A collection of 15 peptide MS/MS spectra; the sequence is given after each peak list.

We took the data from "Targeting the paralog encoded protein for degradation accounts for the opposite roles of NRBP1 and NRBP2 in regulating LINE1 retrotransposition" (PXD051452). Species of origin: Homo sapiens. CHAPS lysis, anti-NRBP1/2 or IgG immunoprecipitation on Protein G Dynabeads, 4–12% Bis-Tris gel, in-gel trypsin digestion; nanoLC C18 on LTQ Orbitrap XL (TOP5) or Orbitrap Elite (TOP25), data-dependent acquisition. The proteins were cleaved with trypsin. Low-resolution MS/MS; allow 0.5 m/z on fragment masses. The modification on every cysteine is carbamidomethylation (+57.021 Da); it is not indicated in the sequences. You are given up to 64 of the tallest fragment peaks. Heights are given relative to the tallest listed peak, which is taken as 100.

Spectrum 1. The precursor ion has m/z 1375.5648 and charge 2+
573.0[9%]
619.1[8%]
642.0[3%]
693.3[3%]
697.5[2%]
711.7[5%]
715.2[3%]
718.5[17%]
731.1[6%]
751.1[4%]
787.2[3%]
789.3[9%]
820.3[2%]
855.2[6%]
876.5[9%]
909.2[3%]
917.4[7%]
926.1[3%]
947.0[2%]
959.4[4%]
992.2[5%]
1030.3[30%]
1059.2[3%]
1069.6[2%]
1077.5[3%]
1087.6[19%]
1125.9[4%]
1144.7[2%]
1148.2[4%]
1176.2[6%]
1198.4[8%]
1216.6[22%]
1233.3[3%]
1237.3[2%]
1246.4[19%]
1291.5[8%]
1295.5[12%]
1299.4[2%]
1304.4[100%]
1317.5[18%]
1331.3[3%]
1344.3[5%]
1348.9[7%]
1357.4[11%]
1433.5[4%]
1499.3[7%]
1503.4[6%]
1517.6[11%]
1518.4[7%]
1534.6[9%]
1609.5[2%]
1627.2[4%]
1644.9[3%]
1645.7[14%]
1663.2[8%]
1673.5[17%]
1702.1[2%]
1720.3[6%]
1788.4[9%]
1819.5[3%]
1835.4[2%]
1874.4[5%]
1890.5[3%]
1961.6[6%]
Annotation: y6 (718.5), y7 (789.3), y8 (876.5), y10 (1030.3), y11 (1087.6), y12 (1216.6), y13 (1317.5), y15 (1517.6), y17 (1673.5), y18 (1788.4), y26++ (1304.4), b8 (715.2), b11 (1077.5), b13 (1233.3), b15 (1433.5), b16 (1534.6), b21 (1961.6), y12-H2O (1198.4), y13-H2O (1299.4), y26-H2O++ (1295.5), b11-H2O (1059.2), b14-H2O (1344.3), b17-H2O (1645.7), y15 iso1 (1518.4)
Peptide call: AAPSSEGDSCDGVEATEGPGSADTEEPK, fairly high
Species: Homo sapiens; Residues the ladder does not order: P3-D8, S9-C10, G12-V13, E14-A15, P19-G20, D23-K28

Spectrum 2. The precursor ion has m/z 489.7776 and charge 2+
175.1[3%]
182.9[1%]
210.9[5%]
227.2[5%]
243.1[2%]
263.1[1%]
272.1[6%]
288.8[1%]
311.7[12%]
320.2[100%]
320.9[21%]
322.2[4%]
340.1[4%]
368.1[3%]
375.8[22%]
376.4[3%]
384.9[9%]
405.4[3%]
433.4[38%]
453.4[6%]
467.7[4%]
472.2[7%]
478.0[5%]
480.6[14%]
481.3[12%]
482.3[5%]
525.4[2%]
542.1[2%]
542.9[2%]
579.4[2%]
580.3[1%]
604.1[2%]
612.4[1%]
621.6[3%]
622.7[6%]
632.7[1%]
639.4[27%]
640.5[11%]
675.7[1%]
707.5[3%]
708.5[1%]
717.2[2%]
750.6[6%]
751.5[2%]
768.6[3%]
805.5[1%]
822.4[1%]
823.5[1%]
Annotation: y1 (175.1), y2 (272.1), y4++ (243.1), y6 (639.4), y6++ (320.2), y7++ (384.9), y8++ (433.4), b3 (340.1), b7 (707.5), y7-H2O++ (375.8), b3-H2O (322.2), parent-H2O++ (480.6), y6 iso1 (640.5), b7 iso1 (708.5)
Peptide call: LPEPGGRPR, high
Species: Homo sapiens; Residues the ladder does not order: P4-G5, G6-R7

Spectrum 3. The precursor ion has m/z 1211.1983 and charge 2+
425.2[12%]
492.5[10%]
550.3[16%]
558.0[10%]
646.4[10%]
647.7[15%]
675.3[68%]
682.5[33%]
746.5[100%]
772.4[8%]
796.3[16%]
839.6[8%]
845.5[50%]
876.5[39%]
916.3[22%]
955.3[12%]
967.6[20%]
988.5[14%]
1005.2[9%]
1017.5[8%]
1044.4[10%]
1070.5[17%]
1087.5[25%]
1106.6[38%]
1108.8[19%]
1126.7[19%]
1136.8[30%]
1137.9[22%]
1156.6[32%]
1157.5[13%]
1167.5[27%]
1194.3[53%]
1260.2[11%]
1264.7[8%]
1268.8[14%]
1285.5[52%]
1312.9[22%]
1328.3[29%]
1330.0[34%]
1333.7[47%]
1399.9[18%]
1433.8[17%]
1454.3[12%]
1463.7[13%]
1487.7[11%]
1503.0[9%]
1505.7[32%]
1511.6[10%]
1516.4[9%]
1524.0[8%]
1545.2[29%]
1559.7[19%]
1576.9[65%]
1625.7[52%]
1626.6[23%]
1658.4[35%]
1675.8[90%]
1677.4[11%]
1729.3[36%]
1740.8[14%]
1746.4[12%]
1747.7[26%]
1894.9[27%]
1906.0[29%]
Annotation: y6 (675.3), y7 (746.5), y8 (845.5), y9 (916.3), y12 (1285.5), y14 (1511.6), y15 (1625.7), b7 (796.3), b10 (1136.8), b11 (1264.7), b13 (1505.7), b14 (1576.9), b15 (1675.8), b13-H2O (1487.7), b10 iso1 (1137.9), y15 iso1 (1626.6)
Peptide call: ILVQQTLNILQQLAVAM(+15.99)GPNIK, fairly high
Species: Homo sapiens; Residues the ladder does not order: I1-L7, Q12-L13, M17-K22

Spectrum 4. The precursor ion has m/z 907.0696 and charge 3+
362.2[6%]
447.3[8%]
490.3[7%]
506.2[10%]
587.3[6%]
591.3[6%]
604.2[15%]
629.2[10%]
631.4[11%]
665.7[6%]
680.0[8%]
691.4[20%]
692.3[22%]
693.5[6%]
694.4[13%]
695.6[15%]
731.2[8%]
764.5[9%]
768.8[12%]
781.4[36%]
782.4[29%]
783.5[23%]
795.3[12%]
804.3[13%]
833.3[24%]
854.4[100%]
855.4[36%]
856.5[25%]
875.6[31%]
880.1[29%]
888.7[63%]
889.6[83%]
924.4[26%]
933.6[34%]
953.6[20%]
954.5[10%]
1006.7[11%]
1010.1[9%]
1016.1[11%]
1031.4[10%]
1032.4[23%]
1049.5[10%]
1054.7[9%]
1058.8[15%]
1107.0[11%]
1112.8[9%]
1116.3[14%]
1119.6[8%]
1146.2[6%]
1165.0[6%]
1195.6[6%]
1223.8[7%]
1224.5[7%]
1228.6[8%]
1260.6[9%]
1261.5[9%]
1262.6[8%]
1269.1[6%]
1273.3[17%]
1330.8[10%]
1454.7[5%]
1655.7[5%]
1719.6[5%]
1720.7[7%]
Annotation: y4 (490.3), y5 (604.2), y6 (691.4), y7 (854.4), y8 (953.6), y9 (1054.7), y11 (1330.8), y11++ (665.7), y18++ (1119.6), b12++ (695.6), b13++ (768.8), b14++ (833.3), b16++ (933.6), b18++ (1058.8), b21++ (1223.8), b22++ (1273.3), y5-NH3 (587.3), y19-H2O++ (1146.2), b16-H2O++ (924.4), b18-H2O++ (1049.5), b11 or y21++ (1260.6), y7 iso1 (855.4), y8 iso1 (954.5)
Peptide call: KAPNASDFDQWEM(+15.99)ETVYSNSEVR, high
Species: Homo sapiens; Residues the ladder does not order: K1-A5, S6-E12, S20-E21

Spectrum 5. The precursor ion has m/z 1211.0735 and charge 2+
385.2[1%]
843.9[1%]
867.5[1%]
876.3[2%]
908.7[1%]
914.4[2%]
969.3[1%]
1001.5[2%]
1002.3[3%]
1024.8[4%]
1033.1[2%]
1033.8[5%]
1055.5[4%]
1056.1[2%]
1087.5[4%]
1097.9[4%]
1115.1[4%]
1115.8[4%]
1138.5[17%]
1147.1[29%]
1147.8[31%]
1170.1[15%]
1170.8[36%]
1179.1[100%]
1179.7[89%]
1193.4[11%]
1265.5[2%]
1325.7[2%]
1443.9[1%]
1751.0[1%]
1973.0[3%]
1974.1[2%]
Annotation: y18++ (1033.8), y19++ (1097.9), b8 (914.4), b19++ (1087.5), b10-H2O or b20++ (1138.5)
Peptide call: LLEGEESRLESGM(+15.99)QNM(+15.99)SIHTK, fairly high
Species: Homo sapiens; Residues the ladder does not order: G4-R8, L9-H19, T20-K21

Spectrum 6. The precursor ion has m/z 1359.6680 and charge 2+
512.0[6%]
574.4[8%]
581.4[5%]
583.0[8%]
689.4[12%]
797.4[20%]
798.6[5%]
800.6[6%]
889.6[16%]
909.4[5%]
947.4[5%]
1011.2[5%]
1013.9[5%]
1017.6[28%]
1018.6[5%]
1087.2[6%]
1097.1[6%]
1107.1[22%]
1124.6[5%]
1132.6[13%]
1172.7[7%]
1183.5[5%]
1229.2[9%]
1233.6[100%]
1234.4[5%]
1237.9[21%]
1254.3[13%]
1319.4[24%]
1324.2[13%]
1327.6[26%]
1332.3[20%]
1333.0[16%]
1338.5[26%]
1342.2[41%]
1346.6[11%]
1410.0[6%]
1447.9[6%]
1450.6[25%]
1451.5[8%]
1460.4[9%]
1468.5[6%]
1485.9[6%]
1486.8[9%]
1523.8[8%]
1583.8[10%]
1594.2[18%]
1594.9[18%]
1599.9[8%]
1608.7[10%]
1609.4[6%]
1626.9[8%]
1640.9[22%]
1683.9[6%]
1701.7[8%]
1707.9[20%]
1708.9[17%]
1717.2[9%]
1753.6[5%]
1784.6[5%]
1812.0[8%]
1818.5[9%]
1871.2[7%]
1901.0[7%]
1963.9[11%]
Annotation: y5 (574.4), y6 (689.4), y8 (889.6), y9 (1017.6), y10 (1132.6), y11 (1233.6), y12 (1346.6), y13 (1447.9), y15 (1707.9), y17 (1963.9), b10 (1124.6), b13 (1485.9), y21-H2O++ (1172.7), y22-H2O++ (1229.2), b15-H2O (1683.9), b16-H2O (1812.0), y9 iso1 (1018.6), y11 iso1 (1234.4), y15 iso1 (1708.9)
Peptide call: QDIGDILQQIM(+15.99)TITDQSLDEAQAR, high
Species: Homo sapiens; Residues the ladder does not order: Q1-L7, S17-L18, E20-R24

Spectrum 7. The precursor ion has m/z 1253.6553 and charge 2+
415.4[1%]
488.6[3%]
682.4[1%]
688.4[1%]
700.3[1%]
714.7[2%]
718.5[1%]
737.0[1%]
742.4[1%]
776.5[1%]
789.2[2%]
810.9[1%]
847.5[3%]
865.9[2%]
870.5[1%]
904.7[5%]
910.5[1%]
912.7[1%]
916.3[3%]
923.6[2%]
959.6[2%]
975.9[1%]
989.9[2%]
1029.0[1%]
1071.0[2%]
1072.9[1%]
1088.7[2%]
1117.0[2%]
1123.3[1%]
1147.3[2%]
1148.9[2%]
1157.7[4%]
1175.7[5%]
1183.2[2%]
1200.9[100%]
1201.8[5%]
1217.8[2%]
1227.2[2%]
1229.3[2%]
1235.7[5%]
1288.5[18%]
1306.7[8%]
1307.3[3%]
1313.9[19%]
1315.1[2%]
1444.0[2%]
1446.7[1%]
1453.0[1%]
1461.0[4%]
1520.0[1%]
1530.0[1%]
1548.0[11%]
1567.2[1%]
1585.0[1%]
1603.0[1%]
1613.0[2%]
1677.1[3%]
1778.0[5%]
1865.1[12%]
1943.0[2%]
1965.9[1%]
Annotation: y4 (488.6), y8 (904.7), y11 (1200.9), y12 (1313.9), y13 (1461.0), y14 (1548.0), y15 (1677.1), y16 (1778.0), y17 (1865.1), y18++ (989.9), b15 (1603.0), b11-H2O (1175.7), y11 iso1 (1201.8), y12 iso1 (1315.1)
Peptide call: IQEASLSTESFLPAQSESISLIR, high
Species: Homo sapiens; Residues the ladder does not order: I1-S5, P13-Q15, S16-I19, S20-R23

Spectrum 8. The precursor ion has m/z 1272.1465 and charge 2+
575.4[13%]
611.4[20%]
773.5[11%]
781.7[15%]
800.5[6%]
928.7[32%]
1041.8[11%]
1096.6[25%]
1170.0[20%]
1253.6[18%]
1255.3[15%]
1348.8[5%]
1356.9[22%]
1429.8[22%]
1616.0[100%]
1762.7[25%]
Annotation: y7 (781.7), y8 (928.7), y9 (1041.8), y10 (1170.0), y12 (1429.8), b6 (611.4), b15 (1616.0), b11-H2O (1096.6), b13-H2O (1356.9)
Peptide call: VLGPEDDLAGM(+15.99)FLQIFPLSPDPR, fairly high
Species: Homo sapiens; Residues the ladder does not order: V1-D6, D7-M11, F12-L13, P17-R23

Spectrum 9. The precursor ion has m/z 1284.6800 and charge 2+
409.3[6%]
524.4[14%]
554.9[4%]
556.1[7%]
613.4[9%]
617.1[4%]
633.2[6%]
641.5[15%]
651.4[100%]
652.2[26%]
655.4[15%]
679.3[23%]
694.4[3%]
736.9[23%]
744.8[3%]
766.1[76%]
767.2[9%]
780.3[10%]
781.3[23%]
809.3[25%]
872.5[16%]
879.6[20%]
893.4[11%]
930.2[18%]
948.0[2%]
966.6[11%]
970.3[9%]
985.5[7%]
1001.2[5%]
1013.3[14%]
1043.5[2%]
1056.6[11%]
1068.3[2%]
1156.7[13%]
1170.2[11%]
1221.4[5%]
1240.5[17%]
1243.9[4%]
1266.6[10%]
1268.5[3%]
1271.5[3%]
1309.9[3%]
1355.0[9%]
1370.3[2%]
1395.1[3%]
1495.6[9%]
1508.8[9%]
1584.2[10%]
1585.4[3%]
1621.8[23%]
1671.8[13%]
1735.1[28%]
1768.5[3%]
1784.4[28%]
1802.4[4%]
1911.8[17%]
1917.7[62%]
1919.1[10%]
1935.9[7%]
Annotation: y6 (651.4), y7 (766.1), y8 (879.6), y9 (966.6), y14 (1508.8), y15 (1621.8), y16 (1735.1), y22++ (1170.2), b18 (1917.7), y4-NH3 (409.3), y6-H2O (633.2), b5-NH3 (556.1), b10-NH3 (1043.5), b11-NH3 (1156.7), b12-NH3 (1243.9), b16-H2O (1671.8), y6 iso1 (652.2), y7 iso1 (767.2)
Peptide call: QTITESSSLLLSQLTSLDPQGPPR, fairly high
Species: Homo sapiens; Residues the ladder does not order: Q1-T2, I3-S8, L11-T15, P19-R24

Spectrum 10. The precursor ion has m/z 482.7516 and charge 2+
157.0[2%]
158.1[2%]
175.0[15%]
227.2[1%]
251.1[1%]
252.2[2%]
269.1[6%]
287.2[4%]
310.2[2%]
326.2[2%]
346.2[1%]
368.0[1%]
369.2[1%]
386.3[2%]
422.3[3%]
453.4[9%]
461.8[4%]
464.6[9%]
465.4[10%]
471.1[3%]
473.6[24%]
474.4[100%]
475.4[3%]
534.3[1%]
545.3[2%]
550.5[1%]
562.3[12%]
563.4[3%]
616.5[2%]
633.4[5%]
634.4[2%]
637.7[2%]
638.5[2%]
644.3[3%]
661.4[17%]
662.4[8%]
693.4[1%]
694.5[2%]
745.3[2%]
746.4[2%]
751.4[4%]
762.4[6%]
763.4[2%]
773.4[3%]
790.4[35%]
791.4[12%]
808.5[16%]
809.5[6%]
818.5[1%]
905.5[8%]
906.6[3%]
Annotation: y1 (175.0), y7 (751.4), y8 (808.5), b6 (562.3), b7 (661.4), b8 (790.4), y1-NH3 (158.1), y2-NH3 (287.2), b7-NH3 (644.3), b8-NH3 (773.4), a7 (633.4), a8 (762.4), parent-H2O++ (473.6), b6 iso1 (563.4), b7 iso1 (662.4), y8 iso1 (809.5)
Peptide call: RGGGSFVER, high
Species: Homo sapiens; Residues the ladder does not order: G3-F6

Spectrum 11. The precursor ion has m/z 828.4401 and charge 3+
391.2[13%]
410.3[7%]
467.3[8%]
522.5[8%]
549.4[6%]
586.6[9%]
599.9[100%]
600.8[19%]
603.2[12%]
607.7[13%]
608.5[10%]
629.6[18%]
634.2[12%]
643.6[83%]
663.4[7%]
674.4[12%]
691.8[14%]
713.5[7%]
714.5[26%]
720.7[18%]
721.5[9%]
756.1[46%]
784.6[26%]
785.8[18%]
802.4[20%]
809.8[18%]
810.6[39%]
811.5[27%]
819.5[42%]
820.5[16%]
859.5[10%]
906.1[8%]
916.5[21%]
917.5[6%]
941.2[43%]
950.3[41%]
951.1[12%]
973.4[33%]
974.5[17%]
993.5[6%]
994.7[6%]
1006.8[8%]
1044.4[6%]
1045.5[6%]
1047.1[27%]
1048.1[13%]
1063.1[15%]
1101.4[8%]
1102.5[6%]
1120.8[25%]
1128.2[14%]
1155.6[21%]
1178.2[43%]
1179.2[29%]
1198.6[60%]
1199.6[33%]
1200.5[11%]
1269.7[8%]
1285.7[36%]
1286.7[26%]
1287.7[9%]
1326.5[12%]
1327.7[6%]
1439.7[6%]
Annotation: y3 (391.2), y5 (603.2), y6 (674.4), y8 (802.4), y9 (859.5), y11 (973.4), y13 (1101.4), y14 (1198.6), y14++ (599.9), y15 (1269.7), y16 (1326.5), y17 (1439.7), y22++ (950.3), y23++ (1006.8), y24++ (1063.1), y26++ (1178.2), b7 (819.5), b7++ (410.3), b13 (1285.7), b13++ (643.6), b14++ (691.8), b22++ (941.2), b24++ (1047.1), b25++ (1120.8), b15++ or y17++ (720.7), y18++ or b16++ (756.1), y19++ or b17++ (784.6), b8 or y10 (916.5), b7 iso1 (820.5), y11 iso1 (974.5), y13 iso1 (1102.5), y14 iso1 (1199.6), b13 iso1 (1286.7), y16 iso1 (1327.7)
Peptide call: KTELLPHPGALGAPGAGGGGAAPDFPK, high
Species: Homo sapiens; Residues the ladder does not order: T2-E3, P6-H7, P8-A10, G15-A16, G20-A21, P23-D24, P26-K27

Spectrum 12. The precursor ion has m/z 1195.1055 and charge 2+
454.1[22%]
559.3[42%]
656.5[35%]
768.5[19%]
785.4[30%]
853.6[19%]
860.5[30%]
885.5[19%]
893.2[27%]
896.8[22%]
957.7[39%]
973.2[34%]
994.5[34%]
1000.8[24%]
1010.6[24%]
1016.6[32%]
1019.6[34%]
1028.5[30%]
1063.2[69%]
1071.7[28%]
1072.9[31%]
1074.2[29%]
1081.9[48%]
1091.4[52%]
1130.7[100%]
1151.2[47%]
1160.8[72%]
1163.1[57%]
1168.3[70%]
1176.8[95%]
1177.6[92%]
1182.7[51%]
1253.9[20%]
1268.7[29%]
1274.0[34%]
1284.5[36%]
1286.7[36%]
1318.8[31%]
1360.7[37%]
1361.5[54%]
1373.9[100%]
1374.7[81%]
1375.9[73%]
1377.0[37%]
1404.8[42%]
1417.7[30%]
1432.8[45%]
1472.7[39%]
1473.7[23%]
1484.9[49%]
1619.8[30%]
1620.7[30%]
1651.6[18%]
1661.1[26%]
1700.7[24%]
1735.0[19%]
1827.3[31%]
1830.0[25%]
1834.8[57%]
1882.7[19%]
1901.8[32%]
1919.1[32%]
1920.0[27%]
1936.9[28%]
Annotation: y7 (785.4), y9 (957.7), y10 (1071.7), y12 (1286.7), y13 (1373.9), y14 (1472.7), y15 (1619.8), y17 (1834.8), y20++ (1081.9), b6 (656.5), b9 (1016.6), b12 (1318.8), b13 (1432.8), b18 (1919.1), y7-NH3 (768.5), y12-H2O (1268.7), b17-H2O (1830.0), b4 or y4-NH3 (454.1), y14 iso1 (1473.7), y15 iso1 (1620.7), b18 iso1 (1920.0)
Peptide call: NILITTNM(+15.99)VSSQNTANEANPLK, high
Species: Homo sapiens; Residues the ladder does not order: N1-I2, L3-T5, S11-Q12, T14-A15, N16-A18, N19-K22

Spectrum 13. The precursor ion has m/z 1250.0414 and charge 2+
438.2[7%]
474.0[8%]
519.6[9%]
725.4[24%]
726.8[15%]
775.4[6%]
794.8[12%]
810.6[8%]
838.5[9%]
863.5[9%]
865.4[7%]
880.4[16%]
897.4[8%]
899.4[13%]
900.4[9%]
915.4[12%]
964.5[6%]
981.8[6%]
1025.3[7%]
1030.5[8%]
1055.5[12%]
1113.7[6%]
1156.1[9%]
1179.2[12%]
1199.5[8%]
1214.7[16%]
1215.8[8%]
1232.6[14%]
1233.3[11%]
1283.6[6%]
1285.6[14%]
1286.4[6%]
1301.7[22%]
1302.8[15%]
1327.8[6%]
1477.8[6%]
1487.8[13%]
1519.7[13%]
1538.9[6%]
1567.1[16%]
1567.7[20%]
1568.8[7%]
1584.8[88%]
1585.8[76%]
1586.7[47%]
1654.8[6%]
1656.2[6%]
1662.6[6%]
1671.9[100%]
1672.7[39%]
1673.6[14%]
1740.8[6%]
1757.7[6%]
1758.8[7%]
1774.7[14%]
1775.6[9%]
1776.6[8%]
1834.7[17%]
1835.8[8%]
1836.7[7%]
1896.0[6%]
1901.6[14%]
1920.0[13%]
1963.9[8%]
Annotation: y7 (725.4), y8 (838.5), y11 (1214.7), y12 (1301.7), y13 (1487.8), y14 (1584.8), y15 (1671.9), y16 (1834.7), b8 (915.4), b11 (1285.6), b15 (1774.7), y12-H2O (1283.6), y14-NH3 (1567.7), y15-NH3 (1654.8), b8-H2O (897.4), b15-NH3 (1757.7), y11 iso1 (1215.8), y12 iso1 (1302.8), y14-NH3 iso1 (1568.8), y14 iso1 (1585.8), b15-NH3 iso1 (1758.8), b15 iso1 (1775.6), y16 iso1 (1835.8)
Peptide call: GNDYSQYSPWSCDTIGSYIGTK, fairly high
Species: Homo sapiens; Residues the ladder does not order: G1-Q6, C12-T14, G16-K22

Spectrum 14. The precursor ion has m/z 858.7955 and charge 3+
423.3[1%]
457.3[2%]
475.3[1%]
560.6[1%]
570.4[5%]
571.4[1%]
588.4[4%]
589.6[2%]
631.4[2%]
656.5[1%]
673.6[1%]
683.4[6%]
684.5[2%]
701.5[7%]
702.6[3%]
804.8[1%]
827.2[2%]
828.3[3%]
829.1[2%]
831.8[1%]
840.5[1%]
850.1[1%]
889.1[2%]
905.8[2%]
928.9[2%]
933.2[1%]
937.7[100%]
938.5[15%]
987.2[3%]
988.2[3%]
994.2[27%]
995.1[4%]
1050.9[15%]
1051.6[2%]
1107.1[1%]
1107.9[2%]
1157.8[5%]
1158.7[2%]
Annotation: y18++ (889.1), y19++ (937.7), y20++ (994.2), y21++ (1050.9), y23++ (1157.8), b5 (588.4), b6 (701.5), b4-H2O (457.3), b5-H2O (570.4), b5-H2O iso1 (571.4), b5 iso1 (589.6), b6 iso1 (702.6)
Peptide call: FITLLLPGGAQTAVRPGSPSTSTM(+15.99)R, fairly high
Species: Homo sapiens; Residues the ladder does not order: F1-I2, T3-L4, G8-R25

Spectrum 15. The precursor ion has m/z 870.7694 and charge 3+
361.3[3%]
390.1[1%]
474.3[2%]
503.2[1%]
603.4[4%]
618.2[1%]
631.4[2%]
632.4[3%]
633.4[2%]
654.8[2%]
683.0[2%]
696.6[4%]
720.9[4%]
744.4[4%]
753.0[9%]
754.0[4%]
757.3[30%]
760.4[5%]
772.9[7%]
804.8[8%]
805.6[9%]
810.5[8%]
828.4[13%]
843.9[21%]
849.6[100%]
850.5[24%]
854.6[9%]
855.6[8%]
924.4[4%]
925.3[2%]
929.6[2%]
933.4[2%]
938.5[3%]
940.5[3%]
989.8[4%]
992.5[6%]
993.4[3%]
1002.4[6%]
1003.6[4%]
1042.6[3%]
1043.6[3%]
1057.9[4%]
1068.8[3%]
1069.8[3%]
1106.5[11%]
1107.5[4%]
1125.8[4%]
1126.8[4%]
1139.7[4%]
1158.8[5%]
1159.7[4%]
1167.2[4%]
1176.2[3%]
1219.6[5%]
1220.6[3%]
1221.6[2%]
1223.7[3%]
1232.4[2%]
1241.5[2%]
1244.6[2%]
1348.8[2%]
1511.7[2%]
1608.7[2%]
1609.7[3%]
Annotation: y3 (361.3), y4 (474.3), y5 (603.4), y8 (992.5), y9 (1106.5), y10 (1219.6), y12 (1511.7), y13 (1608.7), y13++ (804.8), y19++ (1158.8), b8 (1002.4), b12++ (753.0), b19++ (1176.2), y8 iso1 (993.4), b8 iso1 (1003.6), y9 iso1 (1107.5), y10 iso1 (1220.6)
Peptide call: FM(+15.99)NSHLQKPYEINLM(+15.99)EELTLK, high
Species: Homo sapiens; Residues the ladder does not order: F1-M2, N3-K8, Y10-E11, L14-E16, L20-K21